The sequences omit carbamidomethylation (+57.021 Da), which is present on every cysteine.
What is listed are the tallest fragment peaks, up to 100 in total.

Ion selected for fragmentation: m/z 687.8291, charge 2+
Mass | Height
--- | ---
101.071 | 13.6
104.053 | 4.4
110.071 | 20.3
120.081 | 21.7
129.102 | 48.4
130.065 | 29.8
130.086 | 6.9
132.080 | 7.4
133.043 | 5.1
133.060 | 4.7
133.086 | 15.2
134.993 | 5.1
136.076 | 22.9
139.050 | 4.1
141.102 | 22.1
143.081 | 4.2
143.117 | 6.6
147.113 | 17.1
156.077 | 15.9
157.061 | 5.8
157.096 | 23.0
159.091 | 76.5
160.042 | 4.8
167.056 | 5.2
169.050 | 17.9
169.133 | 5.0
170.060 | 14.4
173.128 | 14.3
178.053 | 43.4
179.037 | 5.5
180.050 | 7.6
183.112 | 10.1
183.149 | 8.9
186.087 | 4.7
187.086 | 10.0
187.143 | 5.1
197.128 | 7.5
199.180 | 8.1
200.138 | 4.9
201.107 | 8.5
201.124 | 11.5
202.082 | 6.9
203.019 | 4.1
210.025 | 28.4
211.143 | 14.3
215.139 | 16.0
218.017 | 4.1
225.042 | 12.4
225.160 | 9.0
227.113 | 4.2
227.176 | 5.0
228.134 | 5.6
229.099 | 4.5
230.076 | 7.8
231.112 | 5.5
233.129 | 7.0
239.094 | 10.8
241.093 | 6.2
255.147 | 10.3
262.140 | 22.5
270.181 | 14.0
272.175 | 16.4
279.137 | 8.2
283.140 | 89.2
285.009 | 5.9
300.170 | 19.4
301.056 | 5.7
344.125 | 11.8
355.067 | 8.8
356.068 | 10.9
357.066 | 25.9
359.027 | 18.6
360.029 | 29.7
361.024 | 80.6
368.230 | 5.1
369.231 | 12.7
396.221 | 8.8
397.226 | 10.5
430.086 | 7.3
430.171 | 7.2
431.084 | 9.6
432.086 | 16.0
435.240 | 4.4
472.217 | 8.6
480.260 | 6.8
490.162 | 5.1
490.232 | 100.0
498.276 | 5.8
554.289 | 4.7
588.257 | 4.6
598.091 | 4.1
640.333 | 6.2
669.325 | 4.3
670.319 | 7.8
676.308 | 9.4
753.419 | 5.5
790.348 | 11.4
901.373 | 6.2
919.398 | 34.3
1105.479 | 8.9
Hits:
1. GVLWENWPMDK [very strong, 99%]
Modifications: none | Elemental formula: C64H91N15O17S | Cleavages seen: 8 of 10 | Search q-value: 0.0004 | Protein match: WD repeat-containing protein 19 (Wdr19, Q3UGF1) | Protein's organism: Mus musculus
Peak annotations: 104.05 [imm M] | 129.10 [a2] | 130.09 [y1-NH3] | 147.11 [y1] | 157.10 [b2] | 159.09 [imm W] | 262.14 [y2] | 270.18 [b3] | 344.13 [internal PMD] | 430.17 [internal WEN] | 472.22 [y4-H2O] | 490.23 [y4] | 676.31 [y5] | 790.35 [y6] | 901.37 [y7-H2O] | 919.40 [y7] | 1105.48 [y8]

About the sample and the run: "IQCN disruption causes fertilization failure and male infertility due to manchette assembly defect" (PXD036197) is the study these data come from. Source organism: Mus musculus. Protein digestion was performed with trypsin. Acquired on Q Exactive HF. These are deconvoluted peaks, so an ion of higher charge, the precursor included, can appear at its 1+ m/z.